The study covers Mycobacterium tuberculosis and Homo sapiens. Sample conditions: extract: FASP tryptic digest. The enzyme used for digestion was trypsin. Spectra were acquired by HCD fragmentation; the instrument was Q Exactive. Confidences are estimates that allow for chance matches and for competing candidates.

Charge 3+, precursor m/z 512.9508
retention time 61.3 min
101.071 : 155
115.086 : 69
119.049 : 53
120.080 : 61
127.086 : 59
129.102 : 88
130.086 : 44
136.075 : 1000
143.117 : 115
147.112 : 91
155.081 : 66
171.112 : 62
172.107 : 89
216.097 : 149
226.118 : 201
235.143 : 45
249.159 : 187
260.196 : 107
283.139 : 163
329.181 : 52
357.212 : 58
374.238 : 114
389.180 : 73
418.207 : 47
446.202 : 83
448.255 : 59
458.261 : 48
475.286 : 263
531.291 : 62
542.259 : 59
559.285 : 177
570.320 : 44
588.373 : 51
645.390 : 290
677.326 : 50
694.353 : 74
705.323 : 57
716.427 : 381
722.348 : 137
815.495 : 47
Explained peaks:
147.11	y1
260.20	y2
374.24	y3
475.29	y4
588.37	y5
645.39	y6
716.43	y7
815.50	y8
559.29	b5
722.35	b6
129.10	y1-H2O
130.09	y1-NH3
357.21	y3-NH3
458.26	y4-NH3
542.26	b5-NH3
705.32	b6-NH3
249.16	a2
531.29	a5
694.35	a6
127.09	int(GP-CO)
143.12	int(LG-CO)
155.08	int(GP)
171.11	int(LG)
216.10	int(TN)
226.12	int(PQ)
283.14	int(GPQ)
329.18	int(ITN)
389.18	int(PQY)
446.20	int(GPQY)
101.07	Imm-Q
136.08	Imm-Y
Candidate: YLGPQYVAGITNLK
Confidence in the match: 99%
Elemental formula: C72H113N17O20 | Theoretical neutral mass: 1535.8348 Da | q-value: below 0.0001 | Protein's organism: Homo sapiens | Observed mass: 1535.831 Da